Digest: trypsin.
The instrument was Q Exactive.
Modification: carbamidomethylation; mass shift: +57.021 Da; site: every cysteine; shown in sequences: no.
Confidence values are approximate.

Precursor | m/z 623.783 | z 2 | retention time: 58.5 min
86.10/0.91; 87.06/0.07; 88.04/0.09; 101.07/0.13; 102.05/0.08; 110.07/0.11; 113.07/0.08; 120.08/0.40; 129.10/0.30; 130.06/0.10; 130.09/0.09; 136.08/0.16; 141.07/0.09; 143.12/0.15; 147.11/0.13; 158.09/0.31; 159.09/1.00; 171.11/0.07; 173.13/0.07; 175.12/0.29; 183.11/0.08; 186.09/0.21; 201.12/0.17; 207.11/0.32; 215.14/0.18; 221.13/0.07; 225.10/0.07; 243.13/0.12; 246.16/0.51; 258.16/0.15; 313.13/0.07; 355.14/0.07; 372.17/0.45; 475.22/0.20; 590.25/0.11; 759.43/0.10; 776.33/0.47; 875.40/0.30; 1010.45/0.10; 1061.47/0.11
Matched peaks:
175.12: y1
246.16: y2
475.22: y4
590.25: y5
776.33: y6
875.40: y7
1061.47: y8
186.09: b2
372.17: b3
355.14: b3-NH3
87.06: a1
158.09: a2
88.04: imm(D)
159.09: imm(W)
Best hit: NAWVWDNDAR [99%]
Modifications: none
Calculated mass: 1245.5527 Da
Neutral mass: 1245.551 Da